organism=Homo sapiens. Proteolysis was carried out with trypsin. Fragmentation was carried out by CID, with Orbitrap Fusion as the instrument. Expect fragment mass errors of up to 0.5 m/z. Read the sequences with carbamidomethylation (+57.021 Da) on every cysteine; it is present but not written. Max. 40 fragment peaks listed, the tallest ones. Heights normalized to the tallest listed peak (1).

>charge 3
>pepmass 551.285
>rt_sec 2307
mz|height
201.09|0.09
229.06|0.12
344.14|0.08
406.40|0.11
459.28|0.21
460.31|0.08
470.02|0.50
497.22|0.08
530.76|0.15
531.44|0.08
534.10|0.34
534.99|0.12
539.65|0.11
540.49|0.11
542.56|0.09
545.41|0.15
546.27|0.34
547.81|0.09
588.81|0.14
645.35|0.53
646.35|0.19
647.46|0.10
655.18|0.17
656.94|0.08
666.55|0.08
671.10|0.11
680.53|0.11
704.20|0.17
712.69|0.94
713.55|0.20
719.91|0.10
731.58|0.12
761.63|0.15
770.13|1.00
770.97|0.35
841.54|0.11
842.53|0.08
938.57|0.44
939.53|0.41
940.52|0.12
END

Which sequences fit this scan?
LDDNQKPPVGEGLNR
Match confidence: 99%

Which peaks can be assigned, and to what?
- a2, 201.09
- b2, 229.06
- b3, 344.14
- b7²⁺, 406.40
- y4, 459.28
- y4 M+1, 460.31
- y9²⁺, 470.02
- y10²⁺, 534.10
- precursor-H2O³⁺, 545.41
- y6, 645.35
- y6 M+1, 646.35
- y12²⁺, 655.18
- y13²⁺, 712.69
- y14²⁺, 770.13
- y8, 841.54
- y9, 938.57

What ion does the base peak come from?
m/z 770.13 represents y14²⁺, namely the last 14 residues (DDNQKPPVGEGLNR), charge 2+.

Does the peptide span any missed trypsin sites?
It has none.